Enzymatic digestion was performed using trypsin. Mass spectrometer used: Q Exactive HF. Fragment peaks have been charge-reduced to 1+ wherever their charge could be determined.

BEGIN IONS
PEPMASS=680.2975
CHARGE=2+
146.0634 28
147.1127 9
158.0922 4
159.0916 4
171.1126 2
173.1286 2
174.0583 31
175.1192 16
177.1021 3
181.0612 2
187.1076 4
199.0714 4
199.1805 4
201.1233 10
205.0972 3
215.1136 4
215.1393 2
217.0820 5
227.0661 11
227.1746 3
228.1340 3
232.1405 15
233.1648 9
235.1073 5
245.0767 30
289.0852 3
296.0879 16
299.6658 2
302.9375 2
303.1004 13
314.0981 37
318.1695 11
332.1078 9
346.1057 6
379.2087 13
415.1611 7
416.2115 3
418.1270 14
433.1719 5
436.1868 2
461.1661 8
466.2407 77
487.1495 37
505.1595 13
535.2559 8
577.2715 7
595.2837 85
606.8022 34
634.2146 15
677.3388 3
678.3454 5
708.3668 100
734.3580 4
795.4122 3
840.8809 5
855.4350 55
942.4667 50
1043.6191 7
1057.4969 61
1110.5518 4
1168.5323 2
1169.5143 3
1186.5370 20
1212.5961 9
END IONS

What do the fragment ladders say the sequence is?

The precursor has m/z 680.2975 and charge 2+, which gives a neutral mass of 1358.580 Da.

Take water plus a proton (19.018) as the start and read the y series from the C-terminus:
y1 175.1192: +156.1014 = R
y2 232.1405: +57.0213 = G
y3 379.2087: +147.0682 = F
y4 466.2407: +87.0320 = S
y5 595.2837: +129.0430 = E
y6 708.3668: +113.0831 = L/I
y7 855.4350: +147.0682 = F
y8 942.4667: +87.0317 = S
y9 1057.4969: +115.0302 = D
y10 1186.5370: +129.0401 = E
Subtracting the last y ion from MH+: 173.05 = M with the terminal +42.01

From the N-terminus, the b series, with one proton (1.007) as its origin:
b1 174.0583: +173.0510 = M with the terminal +42.01
b2 303.1004: +129.0421 = E
b3 418.1270: +115.0266 = D
b4 505.1595: +87.0325 = S

The spectrum matches [+42.0106]-MEDSFLESFGR, whose calculated mass is 1358.581 Da. Caveat: nothing in these steps tells L from I.

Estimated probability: 99%
Matched peaks: {"a1": 146.0634, "y1-NH3": 158.0922, "b1": 174.0583, "y1": 175.1192, "internal FG-CO": 177.1021, "internal ES-H2O": 199.0714, "internal FG": 205.0972, "y2-NH3": 215.1136, "internal ES": 217.0820, "internal ED-H2O": 227.0661, "y2": 232.1405, "internal SF": 235.1073, "internal ED": 245.0767, "b2": 303.1004, "internal EDS-H2O": 314.0981, "internal EDS": 332.1078, "y3": 379.2087, "b3": 418.1270, "y4": 466.2407, "b4-H2O": 487.1495, "b4": 505.1595, "y5-H2O": 577.2715, "y5": 595.2837, "b5-H2O": 634.2146, "y6": 708.3668, "y7": 855.4350, "y8": 942.4667, "y9": 1057.4969, "y10-H2O": 1168.5323, "y10-NH3": 1169.5143, "y10": 1186.5370}